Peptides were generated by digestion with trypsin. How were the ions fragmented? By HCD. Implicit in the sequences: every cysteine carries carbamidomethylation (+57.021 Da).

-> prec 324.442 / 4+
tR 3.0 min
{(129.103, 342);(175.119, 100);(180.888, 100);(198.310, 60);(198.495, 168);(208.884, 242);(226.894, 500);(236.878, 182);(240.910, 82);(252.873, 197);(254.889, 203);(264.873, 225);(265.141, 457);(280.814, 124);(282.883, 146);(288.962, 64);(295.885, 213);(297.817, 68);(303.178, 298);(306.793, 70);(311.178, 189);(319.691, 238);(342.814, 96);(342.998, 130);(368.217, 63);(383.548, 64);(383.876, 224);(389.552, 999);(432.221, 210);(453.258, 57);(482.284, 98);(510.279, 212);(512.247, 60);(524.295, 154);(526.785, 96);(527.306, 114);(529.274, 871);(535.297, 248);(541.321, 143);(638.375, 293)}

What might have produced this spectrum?
* KPARGQKPEQR | confident, 99%

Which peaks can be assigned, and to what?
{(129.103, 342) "?";(175.119, 100) "y1";(180.888, 100) "?";(198.310, 60) "?";(198.495, 168) "?";(208.884, 242) "?";(226.894, 500) "?";(236.878, 182) "?";(240.910, 82) "?";(252.873, 197) "?";(254.889, 203) "?";(264.873, 225) "?";(265.141, 457) "y4++";(280.814, 124) "?";(282.883, 146) "?";(288.962, 64) "?";(295.885, 213) "?";(297.817, 68) "?";(303.178, 298) "y2";(306.793, 70) "?";(311.178, 189) "b6-NH3++";(319.691, 238) "b6++";(342.814, 96) "?";(342.998, 130) "?";(368.217, 63) "?";(383.548, 64) "?";(383.876, 224) "?";(389.552, 999) "y10+++";(432.221, 210) "y3";(453.258, 57) "?";(482.284, 98) "?";(510.279, 212) "int(PARGQ)";(512.247, 60) "y4-NH3";(524.295, 154) "?";(526.785, 96) "y9-NH3++";(527.306, 114) "?";(529.274, 871) "y4";(535.297, 248) "y9++";(541.321, 143) "?";(638.375, 293) "b6"}

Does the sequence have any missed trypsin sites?
1 missed: after R4.

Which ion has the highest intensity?
m/z 389.552 is due to y10+++, that is, the last 10 residues (PARGQKPEQR), charge 3+.